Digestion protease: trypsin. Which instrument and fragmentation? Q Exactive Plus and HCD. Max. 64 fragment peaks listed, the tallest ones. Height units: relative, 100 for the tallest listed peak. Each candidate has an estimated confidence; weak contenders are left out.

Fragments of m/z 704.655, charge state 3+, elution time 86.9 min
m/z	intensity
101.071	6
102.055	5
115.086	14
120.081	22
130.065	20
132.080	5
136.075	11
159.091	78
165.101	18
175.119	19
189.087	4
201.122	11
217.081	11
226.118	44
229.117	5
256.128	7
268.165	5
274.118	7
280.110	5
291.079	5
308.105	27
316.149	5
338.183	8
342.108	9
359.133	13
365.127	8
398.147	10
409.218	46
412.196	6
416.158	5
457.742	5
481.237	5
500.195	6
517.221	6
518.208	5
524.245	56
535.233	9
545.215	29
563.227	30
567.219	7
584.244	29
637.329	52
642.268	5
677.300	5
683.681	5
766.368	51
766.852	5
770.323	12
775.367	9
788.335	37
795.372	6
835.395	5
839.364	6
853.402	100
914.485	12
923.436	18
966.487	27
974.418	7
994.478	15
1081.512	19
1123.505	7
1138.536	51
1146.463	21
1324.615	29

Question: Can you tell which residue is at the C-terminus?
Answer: R, that is, arginine.

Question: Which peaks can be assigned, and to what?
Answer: y1 +R 175.12; y2 +Y 338.18; y3 +A 409.22; y4 +D 524.25; y5 +I 637.33; y6 +E 766.37; y7 +S 853.40; y8 +L 966.49; y9 +D 1081.51; y10 +G 1138.54; y11 +W 1324.62; y13++ +PQ 775.37; b2 +FC(+57.02) 308.11; b3 +G 365.13; b5 +PT 563.23; b7 +PQ 788.34; b8 +W 974.42; b10 +GD 1146.46; y7-H2O 835.40; y13-NH3++ 766.85; b5-H2O 545.22; b6-H2O 642.27; b7-H2O 770.32; a2 280.11; a5 535.23; int SE-CO 189.09; int LS 201.12; int SE 217.08; int PQ 226.12; int DL 229.12; int GPT 256.13; int DLS 316.15; int WGD 359.13; int PQW 412.20; int C(+57.02)GPT 416.16; int PQWGD 584.24; immonium Q 101.07; immonium E 102.06; immonium F 120.08; immonium Y 136.08; immonium W 159.09

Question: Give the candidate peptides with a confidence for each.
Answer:
  FC(+57.02)GPTPQWGDLSEIDAYR [99%]

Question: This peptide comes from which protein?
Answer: C-type lectin domain-containing protein (Mp_3g13610, A0AAF6B0G3), residues 95 to 112 (shared; other genes: 1).

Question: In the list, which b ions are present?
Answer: b2, b3, b5, b7, b8 and b10.

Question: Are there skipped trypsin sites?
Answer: It has none.